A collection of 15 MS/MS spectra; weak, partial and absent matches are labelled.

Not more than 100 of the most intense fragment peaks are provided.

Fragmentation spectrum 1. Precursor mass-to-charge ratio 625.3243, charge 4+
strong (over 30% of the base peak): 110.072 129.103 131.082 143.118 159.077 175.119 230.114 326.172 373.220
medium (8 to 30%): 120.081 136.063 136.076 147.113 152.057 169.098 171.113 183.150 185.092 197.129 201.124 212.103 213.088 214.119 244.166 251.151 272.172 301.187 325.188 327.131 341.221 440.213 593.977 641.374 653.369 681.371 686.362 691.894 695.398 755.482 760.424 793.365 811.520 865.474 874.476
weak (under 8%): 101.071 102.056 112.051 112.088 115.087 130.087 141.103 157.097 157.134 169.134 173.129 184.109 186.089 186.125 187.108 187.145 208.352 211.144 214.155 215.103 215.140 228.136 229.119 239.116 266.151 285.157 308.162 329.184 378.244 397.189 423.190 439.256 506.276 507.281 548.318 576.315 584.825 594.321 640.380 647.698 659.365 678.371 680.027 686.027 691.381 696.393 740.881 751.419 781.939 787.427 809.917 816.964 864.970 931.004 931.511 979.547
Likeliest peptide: SAAVNPLDLHTLTTTGIPRS(+79.97)PTR
Estimated confidence: 0.90
Alternatives: none close
Source protein: LPXTG-domain-containing protein (NCU01289, Q7S7F8)
Peak assignments: Imm-H at 110.072, Imm-R-NH3 at 112.088, a2 at 131.082, internal AV-CO at 143.118, b2 at 159.077, internal AV at 171.113, y1 at 175.119, internal PL-CO at 183.150, internal VN-CO at 186.125, internal TL-CO at 187.145, internal TL-H2O at 197.129, internal LD-CO at 201.124, internal PL at 211.144, b3-H2O at 212.103, internal VN at 214.119, internal TL at 215.140, internal LD at 229.119, b3 at 230.114, internal HT at 239.116, internal LH at 251.151, internal AVN at 285.157, a4 at 301.187, internal NPL at 325.188, internal PLD at 326.172, b4 at 329.184, y3 at 373.220, y6^2 at 397.189, internal PLDL at 439.256, internal NPLD at 440.213, internal PLDLH at 576.315, y11-H3PO4^2 at 584.825, y12-H3PO4^2 at 641.374, b7 at 653.369, y18^3 at 686.027, y18^3 M+1 at 686.362, y13-H3PO4^2 at 691.894, y6-H3PO4 at 695.398, y13^2 at 740.881, y14-H3PO4^2 at 760.424, y6 at 793.365, y15-H3PO4^2 at 816.964, y16-H3PO4^2 at 874.476, y18-H3PO4^2 at 979.547

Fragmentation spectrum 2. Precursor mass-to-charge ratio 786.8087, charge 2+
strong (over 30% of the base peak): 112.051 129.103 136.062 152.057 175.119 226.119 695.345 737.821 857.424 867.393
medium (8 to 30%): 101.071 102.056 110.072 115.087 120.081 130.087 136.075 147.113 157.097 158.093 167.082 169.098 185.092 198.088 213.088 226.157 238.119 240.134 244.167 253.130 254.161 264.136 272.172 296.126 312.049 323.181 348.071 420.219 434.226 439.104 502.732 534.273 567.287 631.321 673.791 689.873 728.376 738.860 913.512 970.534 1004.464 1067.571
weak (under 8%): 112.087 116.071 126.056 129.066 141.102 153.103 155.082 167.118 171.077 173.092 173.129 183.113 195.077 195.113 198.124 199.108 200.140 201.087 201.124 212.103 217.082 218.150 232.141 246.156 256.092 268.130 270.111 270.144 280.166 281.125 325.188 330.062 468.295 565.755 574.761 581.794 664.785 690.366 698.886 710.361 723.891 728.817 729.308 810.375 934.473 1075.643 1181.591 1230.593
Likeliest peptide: AGS(+79.97)EGSHGDGAFSTGR
Estimated confidence: 0.55
Alternatives: AGSEGS(+79.97)HGDGAFSTGR - 0.40
Source protein: Uncharacterized protein (NCU07503, Q7SG39)
Peak assignments for the leading candidate: a2 at 101.071, Imm-E at 102.056, Imm-H at 110.072, Imm-R-NH3 at 112.087, Imm-F at 120.081, b2 at 129.066, y1-NH3 at 158.093, y1 at 175.119, b3-H3PO4 at 198.088, y2 at 232.141, y4 at 420.219, y10^2 at 502.732, y12-H2O^2 at 565.755, y5 at 567.287, y12^2 at 574.761, y14-H3PO4^2 at 673.791, y7 at 695.345, precursor-H3PO4^2 at 737.821, y8 at 810.375, y9 at 867.393, y10 at 1004.464

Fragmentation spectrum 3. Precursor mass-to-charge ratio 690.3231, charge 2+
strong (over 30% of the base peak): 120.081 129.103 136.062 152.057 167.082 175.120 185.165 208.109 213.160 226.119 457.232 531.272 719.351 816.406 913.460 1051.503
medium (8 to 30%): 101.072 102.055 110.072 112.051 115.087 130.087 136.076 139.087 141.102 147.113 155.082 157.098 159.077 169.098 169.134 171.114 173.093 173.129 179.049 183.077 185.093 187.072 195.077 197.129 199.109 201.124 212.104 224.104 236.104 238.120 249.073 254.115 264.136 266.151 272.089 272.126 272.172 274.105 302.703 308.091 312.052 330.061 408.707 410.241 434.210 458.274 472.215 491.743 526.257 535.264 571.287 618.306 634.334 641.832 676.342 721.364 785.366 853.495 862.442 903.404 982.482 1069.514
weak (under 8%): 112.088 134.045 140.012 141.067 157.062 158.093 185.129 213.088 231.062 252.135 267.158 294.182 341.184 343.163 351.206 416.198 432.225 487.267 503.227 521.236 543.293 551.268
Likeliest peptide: VLSS(+79.97)PPTSPGAMR
Estimated confidence: 0.98
Alternatives: none close
Source protein: Sterol 3-beta-glucosyltransferase (apg-12, Q7S1I0)
Peak assignments: Imm-R-NH3 at 112.088, y1-NH3 at 158.093, y1 at 175.120, a2 at 185.165, b2 at 213.160, internal PGA at 226.119, internal TSPG at 343.163, y8^2 at 408.707, y9^2 at 457.232, y10-H3PO4^2 at 491.743, y5 at 531.272, y11-H3PO4^2 at 535.264, y6 at 618.306, y7 at 719.351, y8 at 816.406, y9 at 913.460, y10-H3PO4 at 982.482, y11-H3PO4 at 1069.514

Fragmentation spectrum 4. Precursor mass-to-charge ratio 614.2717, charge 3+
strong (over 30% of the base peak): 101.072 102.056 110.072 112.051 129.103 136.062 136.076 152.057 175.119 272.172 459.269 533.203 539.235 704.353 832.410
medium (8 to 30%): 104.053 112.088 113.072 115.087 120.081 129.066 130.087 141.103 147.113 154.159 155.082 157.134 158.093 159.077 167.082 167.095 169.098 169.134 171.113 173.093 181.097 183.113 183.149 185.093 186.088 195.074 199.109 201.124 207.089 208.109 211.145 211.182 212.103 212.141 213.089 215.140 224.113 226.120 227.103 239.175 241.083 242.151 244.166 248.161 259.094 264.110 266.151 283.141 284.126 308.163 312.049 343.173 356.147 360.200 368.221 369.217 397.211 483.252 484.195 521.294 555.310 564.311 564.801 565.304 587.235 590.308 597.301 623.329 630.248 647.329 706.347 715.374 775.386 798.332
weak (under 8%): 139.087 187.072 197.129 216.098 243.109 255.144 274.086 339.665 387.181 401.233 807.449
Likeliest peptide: SM(+15.99)TNT(+79.97)PPALGAGGMVNAR
Estimated confidence: 0.65
Alternatives: S(+79.97)M(+15.99)TNTPPALGAGGMVNAR - 0.30
Source protein: Chitin synthase A (NCU04350, Q7RX26)
Peak assignments for the leading candidate: Imm-M at 104.053, Imm-R-NH3 at 112.088, y1-NH3 at 158.093, y1 at 175.119, internal GAG at 186.088, internal ALG at 242.151, internal GAGG at 243.109, internal PPA at 266.151, y3-NH3 at 343.173, y3 at 360.200, y4 at 459.269, b5-H3PO4 at 533.203, y5 at 590.308, b6-H3PO4 at 630.248, y6 at 647.329, y7 at 704.353, y8 at 775.386, y9 at 832.410

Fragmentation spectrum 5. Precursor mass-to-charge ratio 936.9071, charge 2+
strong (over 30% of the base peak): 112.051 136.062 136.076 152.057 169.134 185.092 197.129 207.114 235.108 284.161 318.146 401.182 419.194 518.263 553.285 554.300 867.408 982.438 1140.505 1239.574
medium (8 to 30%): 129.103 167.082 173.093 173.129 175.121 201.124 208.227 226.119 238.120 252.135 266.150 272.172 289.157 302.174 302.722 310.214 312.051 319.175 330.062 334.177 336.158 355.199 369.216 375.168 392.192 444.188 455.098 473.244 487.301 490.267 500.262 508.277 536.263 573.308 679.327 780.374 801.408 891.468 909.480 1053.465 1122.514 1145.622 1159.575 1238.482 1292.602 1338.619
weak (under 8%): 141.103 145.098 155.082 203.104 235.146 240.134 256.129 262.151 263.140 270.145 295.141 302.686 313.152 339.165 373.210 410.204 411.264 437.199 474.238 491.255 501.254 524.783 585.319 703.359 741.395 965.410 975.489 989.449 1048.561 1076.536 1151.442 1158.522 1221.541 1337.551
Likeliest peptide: YATTVVSADSTGS(+79.97)PHGSR
Estimated confidence: 0.98
Alternatives: none close
Source protein: Annexin ANXC4 (NCU02139, Q7SE37)
Peak assignments: Imm-Y at 136.076, y1 at 175.121, a2 at 207.114, b2 at 235.108, y2 at 262.151, internal TTV-H2O at 284.161, internal TTV at 302.174, b3-H2O at 318.146, y3 at 319.175, b3 at 336.158, internal ATTV at 373.210, b4-H2O at 419.194, b4 at 437.199, a5 at 508.277, b5-H2O at 518.263, b5 at 536.263, y5 at 553.285, y7-H3PO4 at 679.327, y8-H3PO4 at 780.374, y9-H3PO4 at 867.408, y10-H3PO4 at 982.438, y11-H3PO4 at 1053.465, y12-H3PO4 at 1140.505, y11 at 1151.442, y12 at 1238.482, y13-H3PO4 at 1239.574, y13 at 1337.551, y14-H3PO4 at 1338.619

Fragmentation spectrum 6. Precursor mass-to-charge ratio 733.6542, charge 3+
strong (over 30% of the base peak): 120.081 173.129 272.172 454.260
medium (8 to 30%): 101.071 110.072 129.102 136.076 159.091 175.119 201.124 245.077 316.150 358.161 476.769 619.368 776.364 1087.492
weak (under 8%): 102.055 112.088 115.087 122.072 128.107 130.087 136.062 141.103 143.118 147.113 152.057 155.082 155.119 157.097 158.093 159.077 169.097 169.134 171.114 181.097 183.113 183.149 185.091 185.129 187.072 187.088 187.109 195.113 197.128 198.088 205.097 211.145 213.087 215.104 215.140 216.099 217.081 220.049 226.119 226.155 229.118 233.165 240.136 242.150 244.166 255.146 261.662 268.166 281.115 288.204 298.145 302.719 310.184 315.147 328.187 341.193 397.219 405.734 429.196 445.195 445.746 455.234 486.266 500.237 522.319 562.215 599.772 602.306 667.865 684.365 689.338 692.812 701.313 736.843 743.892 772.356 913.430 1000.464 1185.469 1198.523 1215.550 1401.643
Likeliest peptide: TVDELAAWQSSHSSFNS(+79.97)PR
Estimated confidence: 0.99
Alternatives: none close
Source protein: DUF1776-domain-containing protein (NCU08354, Q7SGR1)
Peak assignments: Imm-Q at 101.071, Imm-E at 102.055, Imm-H at 110.072, Imm-R-NH3 at 112.088, Imm-F at 120.081, y1-NH3 at 158.093, Imm-W at 159.091, a2 at 173.129, y1 at 175.119, b2-H2O at 183.113, internal LA at 185.129, internal VD-CO at 187.109, internal QS-H2O at 198.088, b2 at 201.124, internal VD at 215.104, internal QS at 216.099, internal DE-CO at 217.081, internal DE at 245.077, y2-NH3 at 255.146, y2 at 272.172, internal WQ at 315.147, b3 at 316.150, y3-H3PO4 at 341.193, internal DEL at 358.161, internal DELA at 429.196, b4 at 445.195, y4-H3PO4 at 455.234, y5-H3PO4 at 602.306, y6-H3PO4 at 689.338, y12-H3PO4^2 at 701.313, y13-H3PO4^2 at 736.843, y14-H3PO4^2 at 772.356, y7-H3PO4 at 776.364, y8-H3PO4 at 913.430, y9-H3PO4 at 1000.464, y10-H3PO4 at 1087.492, y10 at 1185.469, y11-H3PO4 at 1215.550, y12-H3PO4 at 1401.643

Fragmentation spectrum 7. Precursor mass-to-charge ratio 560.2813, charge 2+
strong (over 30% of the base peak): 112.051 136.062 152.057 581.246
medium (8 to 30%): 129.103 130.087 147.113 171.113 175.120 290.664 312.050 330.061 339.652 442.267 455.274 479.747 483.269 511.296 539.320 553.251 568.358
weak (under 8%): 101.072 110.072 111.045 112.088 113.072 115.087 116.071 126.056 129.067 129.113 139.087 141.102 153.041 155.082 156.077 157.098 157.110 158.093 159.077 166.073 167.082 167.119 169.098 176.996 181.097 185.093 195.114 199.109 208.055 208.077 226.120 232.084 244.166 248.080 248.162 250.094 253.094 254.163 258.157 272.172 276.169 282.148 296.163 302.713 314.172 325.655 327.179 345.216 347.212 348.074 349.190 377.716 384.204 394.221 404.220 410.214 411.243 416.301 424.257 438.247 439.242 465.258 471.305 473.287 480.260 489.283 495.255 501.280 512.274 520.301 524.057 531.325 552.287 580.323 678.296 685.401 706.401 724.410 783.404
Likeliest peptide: RTS(+79.97)GVPPPTK
Estimated confidence: 0.95
Alternatives: none close
Source protein: LsmAD domain-containing protein (NCU05400, Q1K8R9)
Peak assignments: Imm-R-NH3 at 112.088, y1-H2O at 129.103, a1 at 129.113, y1-NH3 at 130.087, y1 at 147.113, y2 at 248.162, b2 at 258.157, b6-H3PO4^2 at 290.664, internal PPT at 296.163, b3-H3PO4 at 327.179, b6^2 at 339.652, y3 at 345.216, b4-H3PO4 at 384.204, y4-H2O at 424.257, y4 at 442.267, b5-H3PO4 at 483.269, precursor-H3PO4^2 at 511.296, y5 at 539.320, a5 at 553.251, b6-H3PO4 at 580.323, b5 at 581.246, b6 at 678.296

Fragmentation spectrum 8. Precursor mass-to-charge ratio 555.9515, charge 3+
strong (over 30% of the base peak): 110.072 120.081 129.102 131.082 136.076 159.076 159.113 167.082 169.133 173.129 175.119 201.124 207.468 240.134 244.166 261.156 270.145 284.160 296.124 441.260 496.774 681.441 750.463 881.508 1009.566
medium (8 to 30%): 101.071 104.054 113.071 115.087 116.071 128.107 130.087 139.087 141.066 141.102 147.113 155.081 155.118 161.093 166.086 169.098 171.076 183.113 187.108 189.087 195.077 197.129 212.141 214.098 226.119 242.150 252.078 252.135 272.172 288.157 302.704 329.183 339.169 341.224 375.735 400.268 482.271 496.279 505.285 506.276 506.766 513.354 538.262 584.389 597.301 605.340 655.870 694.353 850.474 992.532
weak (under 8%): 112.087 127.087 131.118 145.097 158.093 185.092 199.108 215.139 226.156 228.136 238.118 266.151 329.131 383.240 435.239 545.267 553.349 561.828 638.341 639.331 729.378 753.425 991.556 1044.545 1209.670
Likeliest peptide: ASVTSIQMS(+79.97)PALRPK
Estimated confidence: 0.99
Alternatives: none close
Source protein: Phosphorus acquisition-controlling protein (nuc-1, P20824)
Peak assignments: Imm-Q at 101.071, Imm-M at 104.054, Imm-R-NH3 at 112.087, y1-H2O at 129.102, y1-NH3 at 130.087, a2 at 131.082, b2-H2O at 141.066, y1 at 147.113, b2 at 159.076, y2-H2O at 226.156, b3-H2O at 240.134, y2 at 244.166, internal SVT-H2O at 270.145, internal SVT at 288.157, internal SIQ at 329.183, y6^2 at 341.224, y7-H3PO4^2 at 375.735, y3-NH3 at 383.240, y3 at 400.268, y8-H3PO4^2 at 441.260, y9-H3PO4^2 at 505.285, y4 at 513.354, y9-H2O^2 at 545.267, y10-H3PO4^2 at 561.828, y5 at 584.389, y11-H3PO4^2 at 605.340, y12-H3PO4^2 at 655.870, y6 at 681.441, y7-H3PO4 at 750.463, y8-H3PO4 at 881.508, y9-H3PO4 at 1009.566, y11-H3PO4 at 1209.670

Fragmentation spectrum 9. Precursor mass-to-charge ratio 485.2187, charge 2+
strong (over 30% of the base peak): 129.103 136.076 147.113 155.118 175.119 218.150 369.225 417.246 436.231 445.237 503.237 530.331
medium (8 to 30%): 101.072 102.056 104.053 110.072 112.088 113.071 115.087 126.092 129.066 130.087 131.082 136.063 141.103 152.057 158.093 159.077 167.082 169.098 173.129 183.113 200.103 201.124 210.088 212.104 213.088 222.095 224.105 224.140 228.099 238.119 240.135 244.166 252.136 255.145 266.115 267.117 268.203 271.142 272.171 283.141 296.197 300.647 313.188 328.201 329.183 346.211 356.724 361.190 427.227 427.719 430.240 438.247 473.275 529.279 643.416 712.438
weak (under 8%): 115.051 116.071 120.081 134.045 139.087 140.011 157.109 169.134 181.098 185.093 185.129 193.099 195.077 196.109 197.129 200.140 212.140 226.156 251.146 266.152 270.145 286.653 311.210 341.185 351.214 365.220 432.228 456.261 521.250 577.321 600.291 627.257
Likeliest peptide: GGYRS(+79.97)PPR
Estimated confidence: 0.95
Alternatives: none close
Source protein: Pre-mRNA splicing factor (NCU07069, Q7S6F4)
Peak assignments: Imm-R-NH3 at 112.088, b2 at 115.051, Imm-Y at 136.076, y1-H2O at 157.109, y1-NH3 at 158.093, y1 at 175.119, y2-NH3 at 255.145, y2 at 272.171, b6-H3PO4^2 at 300.647, y3-H2O at 351.214, y3 at 369.225, precursor-H3PO4^2 at 436.231, y4-H3PO4 at 438.247, b5-H3PO4 at 503.237, b6-H3PO4 at 600.291

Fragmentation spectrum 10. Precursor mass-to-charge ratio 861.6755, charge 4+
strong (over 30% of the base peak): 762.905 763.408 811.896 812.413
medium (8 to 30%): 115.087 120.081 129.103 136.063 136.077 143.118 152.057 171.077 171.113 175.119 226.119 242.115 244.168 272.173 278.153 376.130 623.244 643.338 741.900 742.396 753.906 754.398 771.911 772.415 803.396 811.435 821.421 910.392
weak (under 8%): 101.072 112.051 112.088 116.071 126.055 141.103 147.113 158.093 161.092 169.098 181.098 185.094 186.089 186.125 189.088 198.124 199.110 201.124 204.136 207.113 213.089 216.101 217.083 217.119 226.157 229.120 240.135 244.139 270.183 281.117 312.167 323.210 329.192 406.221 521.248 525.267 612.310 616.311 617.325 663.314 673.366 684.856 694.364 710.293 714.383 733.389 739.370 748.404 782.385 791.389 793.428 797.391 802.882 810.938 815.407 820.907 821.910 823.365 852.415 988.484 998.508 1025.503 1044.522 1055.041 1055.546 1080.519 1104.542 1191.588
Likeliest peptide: LPDVGQETNAPTPQPPT(+79.97)PPKPTTTSPPPSQASK
Estimated confidence: 0.70
Alternatives: LPDVGQETNAPT(+79.97)PQPPTPPKPTTTSPPPSQASK - 0.10; other - 0.20
Source protein: Uncharacterized protein (NCU06862, Q7S0F3)
Peak assignments for the leading candidate: Imm-Q at 101.072, y1-H2O at 129.103, y1 at 147.113, y2-NH3 at 217.119, y8^2 at 406.221, y6 at 617.325, y7 at 714.383, b7 at 739.370, y15-NH3^2 at 753.906, y8-H2O at 793.428, y16^2 at 810.938, y8 at 811.435, y19^2 at 998.508, b10 at 1025.503, b11-H2O at 1104.542

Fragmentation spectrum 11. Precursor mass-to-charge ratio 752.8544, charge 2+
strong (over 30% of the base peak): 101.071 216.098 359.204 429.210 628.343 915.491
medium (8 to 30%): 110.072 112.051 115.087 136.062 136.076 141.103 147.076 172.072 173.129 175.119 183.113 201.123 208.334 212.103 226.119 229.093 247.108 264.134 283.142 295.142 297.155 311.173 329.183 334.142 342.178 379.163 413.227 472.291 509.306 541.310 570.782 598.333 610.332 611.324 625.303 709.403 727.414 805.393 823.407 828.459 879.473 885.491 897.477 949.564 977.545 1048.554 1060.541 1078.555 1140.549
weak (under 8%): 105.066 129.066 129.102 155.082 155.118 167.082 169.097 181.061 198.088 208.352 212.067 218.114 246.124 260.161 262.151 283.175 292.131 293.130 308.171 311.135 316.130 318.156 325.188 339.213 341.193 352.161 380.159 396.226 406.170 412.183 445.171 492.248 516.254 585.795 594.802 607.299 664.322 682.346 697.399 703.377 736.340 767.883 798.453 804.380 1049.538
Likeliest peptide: LSQYSTVSS(+79.97)IPSR
Estimated confidence: 0.90
Alternatives: LSQYSTVS(+79.97)SIPSR - 0.05
Source protein: SH3 domain-containing protein (NCU03113, Q7SFY1)
Peak assignments for the leading candidate: Imm-Q at 101.071, Imm-Y at 136.076, a2 at 173.129, y1 at 175.119, b2-H2O at 183.113, b2 at 201.123, y2 at 262.151, b3-H2O at 311.173, b3 at 329.183, y3-H2O at 341.193, y3-NH3 at 342.178, y3 at 359.204, internal SQY at 379.163, y4 at 472.291, b4 at 492.248, y5-H3PO4 at 541.310, y6-H3PO4 at 628.343, y7-H3PO4 at 727.414, y8-H3PO4 at 828.459, y9-H3PO4 at 915.491, y10-H3PO4 at 1078.555

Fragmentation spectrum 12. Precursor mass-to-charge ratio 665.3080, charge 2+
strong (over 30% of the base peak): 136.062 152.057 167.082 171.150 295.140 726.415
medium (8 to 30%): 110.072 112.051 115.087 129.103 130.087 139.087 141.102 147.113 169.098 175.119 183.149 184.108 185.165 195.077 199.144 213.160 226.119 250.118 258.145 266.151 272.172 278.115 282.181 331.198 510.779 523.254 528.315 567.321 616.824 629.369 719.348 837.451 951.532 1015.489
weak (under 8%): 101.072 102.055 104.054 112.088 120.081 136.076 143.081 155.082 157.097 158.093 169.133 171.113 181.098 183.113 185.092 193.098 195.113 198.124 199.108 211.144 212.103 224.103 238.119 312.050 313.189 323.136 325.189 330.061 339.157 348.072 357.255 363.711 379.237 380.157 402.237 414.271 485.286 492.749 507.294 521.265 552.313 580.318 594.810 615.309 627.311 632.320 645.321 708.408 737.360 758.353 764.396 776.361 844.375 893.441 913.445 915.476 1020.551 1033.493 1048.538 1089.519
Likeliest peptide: VVSGLMS(+79.97)SSAPSK
Estimated confidence: 0.60
Alternatives: VVS(+79.97)GLMSSSAPSK - 0.15; VVSGLMSS(+79.97)SAPSK - 0.10; VVSGLMSSS(+79.97)APSK - 0.05
Source protein: Inositol hexakisphosphate and diphosphoinositol-pentakisphosphate kinase (NCU07010, V5IPD8)
Peak assignments for the leading candidate: Imm-M at 104.054, y1-H2O at 129.103, y1-NH3 at 130.087, y1 at 147.113, a2 at 171.150, b2 at 199.144, y3-H2O at 313.189, b4-H2O at 325.189, y3 at 331.198, y4 at 402.237, y7-H3PO4 at 645.321, y8-H3PO4 at 776.361, y11-H3PO4 at 1033.493

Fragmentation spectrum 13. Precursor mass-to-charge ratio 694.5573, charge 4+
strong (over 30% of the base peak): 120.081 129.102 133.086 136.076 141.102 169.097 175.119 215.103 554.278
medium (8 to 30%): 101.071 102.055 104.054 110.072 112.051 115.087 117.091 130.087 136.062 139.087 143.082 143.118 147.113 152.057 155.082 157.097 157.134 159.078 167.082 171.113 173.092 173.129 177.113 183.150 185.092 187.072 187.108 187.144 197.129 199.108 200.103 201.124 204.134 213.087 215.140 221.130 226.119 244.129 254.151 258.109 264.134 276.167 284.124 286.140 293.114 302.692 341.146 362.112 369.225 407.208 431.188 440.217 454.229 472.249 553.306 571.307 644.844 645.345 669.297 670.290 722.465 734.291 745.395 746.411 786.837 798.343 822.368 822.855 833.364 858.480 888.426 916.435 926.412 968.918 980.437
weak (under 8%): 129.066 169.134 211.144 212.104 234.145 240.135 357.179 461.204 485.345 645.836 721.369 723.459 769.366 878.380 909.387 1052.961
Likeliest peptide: MM(+15.99)SRPDVFPPSPESAET(+79.97)PAS(+79.97)PLKK
Estimated confidence: 0.65
Alternatives: M(+15.99)MSRPDVFPPSPESAET(+79.97)PAS(+79.97)PLKK - 0.15; other - 0.20
Peak assignments for the leading candidate: Imm-E at 102.055, Imm-M at 104.054, Imm-F at 120.081, y1-H2O at 129.102, y1-NH3 at 130.087, y1 at 147.113, y4 at 485.345, b6 at 734.291, b7-CH4SO at 769.366, b7 at 833.364, b8-CH4SO at 916.435, b8 at 980.437

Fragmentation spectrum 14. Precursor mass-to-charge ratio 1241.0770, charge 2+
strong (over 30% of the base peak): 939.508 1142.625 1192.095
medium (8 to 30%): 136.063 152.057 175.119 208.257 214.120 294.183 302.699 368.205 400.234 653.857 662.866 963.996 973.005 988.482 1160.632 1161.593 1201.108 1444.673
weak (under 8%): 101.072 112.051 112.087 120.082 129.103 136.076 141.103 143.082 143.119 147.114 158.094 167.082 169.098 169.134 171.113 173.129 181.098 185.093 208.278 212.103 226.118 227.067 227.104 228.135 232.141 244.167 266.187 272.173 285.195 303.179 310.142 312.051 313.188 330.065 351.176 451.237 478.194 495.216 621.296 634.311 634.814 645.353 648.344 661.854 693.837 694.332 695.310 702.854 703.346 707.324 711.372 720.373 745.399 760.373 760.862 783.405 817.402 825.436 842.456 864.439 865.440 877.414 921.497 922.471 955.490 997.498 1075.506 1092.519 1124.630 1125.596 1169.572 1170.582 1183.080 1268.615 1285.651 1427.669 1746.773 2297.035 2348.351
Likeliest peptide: (+42.01)-TSPEPPVPDDQRT(+79.97)PPPPTFAGR
Estimated confidence: 0.99
Alternatives: none close
Source protein: G/U mismatch-specific DNA glycosylase (NCU02098, Q7SDB2)
Peak assignments: Imm-Q at 101.072, Imm-R-NH3 at 112.087, Imm-F at 120.082, y1-NH3 at 158.094, internal SP-H2O at 167.082, y1 at 175.119, internal SP at 185.093, internal PE at 227.104, y2 at 232.141, internal PPV at 294.183, y3 at 303.179, b3-H2O at 310.142, y6 at 648.344, y12-H3PO4^2 at 653.857, y12-H2O^2 at 693.837, y12-NH3^2 at 694.332, y12^2 at 702.854, y13-H3PO4^2 at 711.372, y7 at 745.399, y15-H3PO4^2 at 817.402, y8-NH3 at 825.436, y8 at 842.456, y9-H2O at 921.497, y9-NH3 at 922.471, y9 at 939.508, y18-H3PO4^2 at 963.996, precursor-H3PO4^2 at 1192.095, b13-H3PO4 at 1444.673

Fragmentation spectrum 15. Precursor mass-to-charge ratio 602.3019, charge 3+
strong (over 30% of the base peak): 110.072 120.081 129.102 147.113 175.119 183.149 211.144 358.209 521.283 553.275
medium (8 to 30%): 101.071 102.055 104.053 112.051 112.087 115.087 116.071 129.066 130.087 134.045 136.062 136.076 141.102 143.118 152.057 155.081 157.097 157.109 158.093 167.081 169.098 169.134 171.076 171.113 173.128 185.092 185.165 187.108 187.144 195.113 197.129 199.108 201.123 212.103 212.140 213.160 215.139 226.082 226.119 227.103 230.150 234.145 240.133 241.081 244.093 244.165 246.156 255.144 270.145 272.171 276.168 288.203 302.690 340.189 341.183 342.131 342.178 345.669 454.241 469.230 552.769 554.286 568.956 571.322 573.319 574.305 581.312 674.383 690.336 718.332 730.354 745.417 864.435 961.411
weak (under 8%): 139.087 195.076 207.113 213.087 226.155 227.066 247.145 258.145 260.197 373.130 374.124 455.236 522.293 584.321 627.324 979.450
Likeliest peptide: (-17.03)-QGRT(+79.97)LVQDVASTKPNK
Estimated confidence: 0.90
Alternatives: none close
Source protein: MAP kinase kinase kinase (os-4, Q1K904)
Peak assignments: Imm-Q at 101.071, Imm-R-NH3 at 112.087, y1-H2O at 129.102, y1-NH3 at 130.087, y1 at 147.113, y3-NH3 at 341.183, y3 at 358.209, b5-H3PO4 at 521.283, y6 at 674.383, a6 at 690.336, b6 at 718.332, y7 at 745.417, b8 at 961.411

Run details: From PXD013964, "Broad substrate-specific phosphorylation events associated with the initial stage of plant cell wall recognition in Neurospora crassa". Source species: Neurospora crassa. The proteins underwent trypsin digestion. Measured on Q Exactive.